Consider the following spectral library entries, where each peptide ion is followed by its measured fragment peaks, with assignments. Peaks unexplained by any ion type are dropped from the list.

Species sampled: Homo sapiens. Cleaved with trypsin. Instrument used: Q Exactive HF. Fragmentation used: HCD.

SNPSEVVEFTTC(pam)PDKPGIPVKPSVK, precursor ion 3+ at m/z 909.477
202.0824  316 = b2 / 296.1244  266 = int PSE-H2O / 314.1356  343 = int PSE / 341.1836  170 = int PDK / 413.2037  340 = int PSEV
430.2659  579 = y4 / 497.1977  132 = b5-H2O / 608.3431  204 = int PDKPGI / 754.4828  572 = y7 / 768.4376  142 = y14^2
842.4544  336 = y23^3 / 869.4863  219 = y16^2 / 943.0177  402 = y17^2 / 1007.5406  612 = y18^2 / 1021.6435  556 = y10
1057.0724  683 = y19^2 / 1057.5730  999 = y19^2 13C / 1106.6117  447 = y20^2 / 1149.7443  181 = y11 / 1171.1376  283 = y21^2
1214.6527  297 = y22^2 / 1263.1772  341 = y23^2 / 1361.8213  353 = y13
Est. probability: 90%

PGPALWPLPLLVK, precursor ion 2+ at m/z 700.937
129.1024  162 = y1-H2O / 130.0865  104 = y1-NH3 / 141.1022  66 = int PA-CO / 147.1129  160 = y1 / 155.0815  151 = b2
159.0917  97 = imm. W / 169.0975  153 = int PA / 226.1185  81 = int GPA / 246.1814  85 = y2 / 252.1347  89 = b3
282.1816  183 = int PAL / 295.1769  137 = a4 / 323.1720  443 = b4 / 324.2284  80 = int LPL / 408.2611  304 = a5
421.2799  79 = int PLPL / 423.2981  72 = int PLLV / 436.2559  379 = b5 / 468.2634  79 = int PALW / 534.3672  118 = int PLPLL
569.4022  389 = y5 / 594.3394  168 = a6 / 622.3346  257 = b6 / 633.4346  122 = int PLPLLV / 779.5395  999 = y7
832.4712  108 = b8 / 965.6198  705 = y8 / 1042.6090  88 = b10 / 1078.7023  182 = y9 / 1149.7434  74 = y10
1303.8085  74 = y12
Est. probability: 99%